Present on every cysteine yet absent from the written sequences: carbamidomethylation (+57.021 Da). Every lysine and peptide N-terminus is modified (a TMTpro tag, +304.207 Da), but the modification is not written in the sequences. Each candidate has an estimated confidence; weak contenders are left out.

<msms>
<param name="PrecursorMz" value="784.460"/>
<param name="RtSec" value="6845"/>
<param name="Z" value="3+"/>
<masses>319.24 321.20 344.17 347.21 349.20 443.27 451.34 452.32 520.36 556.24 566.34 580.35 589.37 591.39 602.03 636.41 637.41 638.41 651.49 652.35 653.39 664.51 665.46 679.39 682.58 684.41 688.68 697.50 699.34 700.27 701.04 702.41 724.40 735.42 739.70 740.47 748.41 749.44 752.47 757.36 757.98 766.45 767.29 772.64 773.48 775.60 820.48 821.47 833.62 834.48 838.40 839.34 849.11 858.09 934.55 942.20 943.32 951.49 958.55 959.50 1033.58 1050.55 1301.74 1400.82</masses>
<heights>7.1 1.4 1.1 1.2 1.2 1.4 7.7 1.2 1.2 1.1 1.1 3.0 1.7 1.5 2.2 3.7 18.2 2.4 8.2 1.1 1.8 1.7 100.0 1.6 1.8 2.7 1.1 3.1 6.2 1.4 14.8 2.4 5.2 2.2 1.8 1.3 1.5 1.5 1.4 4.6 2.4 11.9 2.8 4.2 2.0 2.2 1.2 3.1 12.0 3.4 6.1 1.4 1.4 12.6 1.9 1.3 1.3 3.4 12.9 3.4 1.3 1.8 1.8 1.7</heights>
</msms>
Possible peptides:
* VQGIAGQPFVVLNSGEK (firm, 99%)
Mods: only the fixed ones | Chemical formula: C94[13C]14H177N23[15N]4O30 | Monoisotopic mass: 2350.3506 Da | Bond coverage: 10 of 16 | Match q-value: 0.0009 | From protein: Cingulin (CGN, Q9P2M7) | Location: 57-73 | Protein's organism: Homo sapiens
What each peak is: y3 = 637.41 | b11++ = 701.04 | b7 = 958.55 | b14++ = 858.09 | b10++ = 651.49 | y1 = 451.34 | y3++ = 319.24 | y5 = 838.40 | y4 = 724.40 | b12++ = 757.36 | b7 isotope = 959.50 | y6 = 951.49 | y5-NH3 = 821.47 | y10++ = 697.50 | y2 = 580.35 | b4-H2O = 684.41 | y3 isotope = 638.41 | b4 = 702.41 | b9++ = 602.03 | b10 = 1301.74 | b11 = 1400.82 | y5 isotope = 839.34 | y1 isotope = 452.32

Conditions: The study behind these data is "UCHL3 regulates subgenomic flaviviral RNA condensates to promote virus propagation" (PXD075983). Sample source (organism): Homo sapiens. Experimental condition: strain: HEK293; material: streptavidin pulldown of cell lysate; extract: biotinylated proteins (BASU proximity labelling, streptavidin enrichment); mixed conditions: ZIKV sfRNA-BoxB or control RNA motif, Zika virus or mock infection. The peptides result from digestion with trypsin. The instrument in this experiment was Q Exactive HF; ions were fragmented by CID. Low-resolution MS/MS; allow 0.5 m/z on fragment masses.